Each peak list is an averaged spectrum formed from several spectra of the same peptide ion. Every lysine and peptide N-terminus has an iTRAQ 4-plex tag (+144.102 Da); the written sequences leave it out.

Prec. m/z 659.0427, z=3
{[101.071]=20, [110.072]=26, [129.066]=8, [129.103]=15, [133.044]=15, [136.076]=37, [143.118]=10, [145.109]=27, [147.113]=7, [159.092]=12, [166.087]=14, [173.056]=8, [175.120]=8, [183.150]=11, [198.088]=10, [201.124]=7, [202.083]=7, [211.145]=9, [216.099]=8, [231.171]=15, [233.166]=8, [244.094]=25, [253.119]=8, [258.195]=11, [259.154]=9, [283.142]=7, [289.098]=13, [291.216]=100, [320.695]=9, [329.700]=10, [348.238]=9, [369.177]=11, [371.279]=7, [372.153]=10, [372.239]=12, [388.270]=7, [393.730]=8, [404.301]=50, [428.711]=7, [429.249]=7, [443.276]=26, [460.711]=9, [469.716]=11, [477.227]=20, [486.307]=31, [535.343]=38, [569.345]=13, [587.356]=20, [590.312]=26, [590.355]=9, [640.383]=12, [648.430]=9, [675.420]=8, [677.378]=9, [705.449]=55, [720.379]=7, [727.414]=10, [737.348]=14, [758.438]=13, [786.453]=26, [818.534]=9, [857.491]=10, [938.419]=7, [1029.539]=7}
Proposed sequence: ILDTAQAGDQIGIMLK (99%)
Monoisotopic mass: 1974.1063 Da
Backbone bonds with an ion: 13 of 15
Peaks accounted for:
101.071,imm(Q)
145.109,whole tag
244.094,int(AGD)
258.195,b1
291.216,y1
371.279,b2
372.153,int(QAGD)
404.301,y2
486.307,b3
535.343,y3
569.345,b4-H2O
587.356,b4
640.383,b5-H2O
648.430,y4
705.449,y5
786.453,b6
818.534,y6
857.491,b7
1029.539,b9

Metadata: The specimen is from Plasmodium falciparum. Spectra were acquired by HCD fragmentation.